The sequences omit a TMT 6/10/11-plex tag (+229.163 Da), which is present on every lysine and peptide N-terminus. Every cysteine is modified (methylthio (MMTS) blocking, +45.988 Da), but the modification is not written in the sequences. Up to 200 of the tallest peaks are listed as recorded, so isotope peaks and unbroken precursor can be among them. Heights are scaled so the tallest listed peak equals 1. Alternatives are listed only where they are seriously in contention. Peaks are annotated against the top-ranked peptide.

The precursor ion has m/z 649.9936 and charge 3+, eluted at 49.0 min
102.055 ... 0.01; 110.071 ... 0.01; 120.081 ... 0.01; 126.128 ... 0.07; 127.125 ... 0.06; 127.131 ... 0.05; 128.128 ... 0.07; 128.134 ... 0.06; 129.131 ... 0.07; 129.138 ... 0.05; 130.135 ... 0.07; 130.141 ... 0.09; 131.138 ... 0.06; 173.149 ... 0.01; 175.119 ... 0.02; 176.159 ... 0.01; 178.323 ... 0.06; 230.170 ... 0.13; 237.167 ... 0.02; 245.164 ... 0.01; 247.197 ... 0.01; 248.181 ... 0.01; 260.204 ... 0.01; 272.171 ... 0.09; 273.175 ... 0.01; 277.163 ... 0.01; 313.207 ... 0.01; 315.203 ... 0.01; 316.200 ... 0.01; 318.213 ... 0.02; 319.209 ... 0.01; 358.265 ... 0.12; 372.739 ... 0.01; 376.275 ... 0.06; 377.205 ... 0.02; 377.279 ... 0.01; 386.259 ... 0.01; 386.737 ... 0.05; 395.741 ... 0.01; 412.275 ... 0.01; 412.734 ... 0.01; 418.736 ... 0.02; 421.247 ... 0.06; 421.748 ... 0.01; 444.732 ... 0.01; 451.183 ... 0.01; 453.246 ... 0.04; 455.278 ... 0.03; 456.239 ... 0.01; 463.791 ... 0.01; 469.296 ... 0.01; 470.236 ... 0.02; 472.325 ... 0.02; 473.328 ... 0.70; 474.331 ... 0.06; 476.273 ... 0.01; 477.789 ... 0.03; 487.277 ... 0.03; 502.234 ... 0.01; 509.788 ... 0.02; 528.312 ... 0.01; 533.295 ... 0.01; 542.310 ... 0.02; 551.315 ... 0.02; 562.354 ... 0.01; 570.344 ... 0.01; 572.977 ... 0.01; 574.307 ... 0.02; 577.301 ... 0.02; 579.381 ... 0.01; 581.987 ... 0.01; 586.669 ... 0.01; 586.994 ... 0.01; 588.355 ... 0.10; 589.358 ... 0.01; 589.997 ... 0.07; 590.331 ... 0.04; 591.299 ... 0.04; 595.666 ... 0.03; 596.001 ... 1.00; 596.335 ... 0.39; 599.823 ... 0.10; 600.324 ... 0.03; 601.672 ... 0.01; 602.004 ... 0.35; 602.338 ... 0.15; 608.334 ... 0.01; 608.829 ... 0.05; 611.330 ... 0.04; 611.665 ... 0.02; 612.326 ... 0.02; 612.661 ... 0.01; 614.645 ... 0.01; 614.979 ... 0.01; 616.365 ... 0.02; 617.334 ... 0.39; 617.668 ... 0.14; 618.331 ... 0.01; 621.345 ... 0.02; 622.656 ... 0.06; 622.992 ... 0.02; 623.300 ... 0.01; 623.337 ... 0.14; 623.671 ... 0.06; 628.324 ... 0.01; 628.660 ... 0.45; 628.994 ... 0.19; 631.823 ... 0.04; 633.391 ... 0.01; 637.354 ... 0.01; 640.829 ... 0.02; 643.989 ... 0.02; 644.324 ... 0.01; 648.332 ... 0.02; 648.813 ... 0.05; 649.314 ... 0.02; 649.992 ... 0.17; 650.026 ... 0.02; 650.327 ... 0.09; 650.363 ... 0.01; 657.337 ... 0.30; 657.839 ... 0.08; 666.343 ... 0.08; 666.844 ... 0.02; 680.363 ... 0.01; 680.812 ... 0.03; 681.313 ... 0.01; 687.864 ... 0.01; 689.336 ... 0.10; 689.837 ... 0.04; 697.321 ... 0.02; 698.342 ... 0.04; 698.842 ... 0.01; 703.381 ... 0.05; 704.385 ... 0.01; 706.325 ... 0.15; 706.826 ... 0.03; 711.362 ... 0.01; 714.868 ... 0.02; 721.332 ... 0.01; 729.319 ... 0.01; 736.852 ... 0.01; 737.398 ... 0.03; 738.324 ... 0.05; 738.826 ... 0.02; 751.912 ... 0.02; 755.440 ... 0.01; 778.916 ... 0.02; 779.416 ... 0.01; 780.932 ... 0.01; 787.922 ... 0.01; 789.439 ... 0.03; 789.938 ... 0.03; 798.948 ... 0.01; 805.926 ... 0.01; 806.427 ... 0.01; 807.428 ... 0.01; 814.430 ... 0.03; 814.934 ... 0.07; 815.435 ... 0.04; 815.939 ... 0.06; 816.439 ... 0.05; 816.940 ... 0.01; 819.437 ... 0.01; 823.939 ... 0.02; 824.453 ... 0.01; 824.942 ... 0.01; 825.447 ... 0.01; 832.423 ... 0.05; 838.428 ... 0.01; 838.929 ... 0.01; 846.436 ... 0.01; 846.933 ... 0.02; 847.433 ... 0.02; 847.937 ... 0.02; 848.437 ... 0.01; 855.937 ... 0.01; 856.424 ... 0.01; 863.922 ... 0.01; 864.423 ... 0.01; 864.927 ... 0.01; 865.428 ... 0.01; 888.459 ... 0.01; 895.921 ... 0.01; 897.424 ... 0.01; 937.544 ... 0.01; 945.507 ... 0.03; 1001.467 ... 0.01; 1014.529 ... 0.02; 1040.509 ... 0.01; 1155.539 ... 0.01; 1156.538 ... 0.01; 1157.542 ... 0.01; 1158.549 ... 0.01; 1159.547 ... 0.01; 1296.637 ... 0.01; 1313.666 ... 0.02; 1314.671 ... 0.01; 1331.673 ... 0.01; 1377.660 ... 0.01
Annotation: immonium E (102.055), immonium F (120.081), reporter (126.128), reporter (127.125), reporter (127.131), reporter (128.128), reporter (128.134), reporter (129.131), reporter (129.138), reporter (130.135), reporter (130.141), reporter (131.138), tag ion (230.170), y2++ (237.167), y1-H2O (358.265), y1 (376.275), b1 (377.205), y1 13C (377.279), b2-CH4SO (412.275), b5++ (418.736), b6-H3PO4++ (453.246), b3-CH4SO (469.296), y2 (473.328), y2 13C (474.331), b2 (476.273), b6++ (502.234), b7-H3PO4++ (509.788), b3 (533.295), y3-H2O (570.344), b8-H3PO4++ (574.307), y3 (588.355), y3 13C (589.358), b4-CH4SO (616.365), precursor-H3PO4+++ (617.334), precursor-H3PO4+++ 13C (617.668), b8++ (623.300), precursor-CH4SO+++ (628.660), precursor-CH4SO+++ 13C (628.994), b9-H3PO4++ (631.823), precursor-H2O+++ (643.989), precursor-H2O+++ 13C (644.324), precursor+++ (649.992), precursor+++ 13C (650.327), b4 (680.363), b9++ (680.812), b9++ 13C (681.313), y10-H3PO4++ (687.864), b10-H3PO4++ (689.336), b10-H3PO4++ 13C (689.837), y4 (703.381), y4 13C (704.385), b10-H2O++ (729.319), y10++ (736.852), y11-H3PO4++ (737.398), b10++ (738.324), b10++ 13C (738.826), b5-NH3 (819.437), y5 (832.423), y6 (945.507), y7-H3PO4 (1014.529), b10-H3PO4 (1377.660)
Suggested sequence: M(ox)VGFRS(ph)LEDDPK
Conf.: confident, 99%
Mods: oxidation on M1 and phosphorylation on S6 | Theoretical neutral mass: 1946.9579 Da | Precursor error: +0.6 ppm | Cleavages seen: 11 of 11 | Protein: Nebulin (Neb, A0A571BF58) | Position in protein: 2070-2081 | Taxon: Mus musculus | Precursor neutral mass: 1946.959 Da

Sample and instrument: Sample source (organism): Mus musculus. Sample details: strain: C57BL/6J; material: quadriceps muscle; extract: TiO2 phosphopeptide enrichment (acetyl-lysine flow-through); sex: female; mixed groups: young, aged, aged + Corylin, pooled reference. Proteolytic enzyme: trypsin. Note that the instrument was Orbitrap Fusion Lumos.